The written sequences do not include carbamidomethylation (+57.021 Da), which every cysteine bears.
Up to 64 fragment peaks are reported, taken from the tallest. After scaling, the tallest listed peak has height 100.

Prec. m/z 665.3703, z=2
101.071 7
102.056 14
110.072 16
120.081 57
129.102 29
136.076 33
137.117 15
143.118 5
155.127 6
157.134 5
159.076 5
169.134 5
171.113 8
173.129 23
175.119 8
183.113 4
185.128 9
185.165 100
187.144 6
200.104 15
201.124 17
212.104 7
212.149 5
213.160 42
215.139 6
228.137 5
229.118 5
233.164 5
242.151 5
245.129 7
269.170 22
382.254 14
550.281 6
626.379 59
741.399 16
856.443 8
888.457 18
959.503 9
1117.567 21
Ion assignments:
a(2)	185.17
y(6)	626.38
immonium F	120.08
b(2)	213.16
y(3)	269.17
y(11)	1117.57
y(8)	888.46
y(7)	741.40
y(1)-H2O	137.12
y(4)	382.25
y(9)	959.50
int(LG)	171.11
int(PF)	245.13
y(1)	155.13
y(11)-H2O++	550.28
int(GT)	159.08
y(2)	212.15
int(LG-CO)	143.12
What it could be:
1) VLGTAFDPFLGGK[+8.0142], 99%
Mods: a heavy SILAC label on K13 | Formula: C57[13C]6H96N12[15N]2O17 | Intensity explained: 64% | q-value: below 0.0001

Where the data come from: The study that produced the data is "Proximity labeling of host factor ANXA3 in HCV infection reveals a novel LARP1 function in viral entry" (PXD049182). Conditions of this sample: organism: Homo sapiens; hepatitis C virus; strain: Huh7.5; material: cell lysate streptavidin pull-down; extract: biotinylated proteins, streptavidin enrichment, in-gel trypsin digest. Enzyme used for proteolysis: trypsin. The instrument in this experiment was Q Exactive; ions were fragmented by HCD.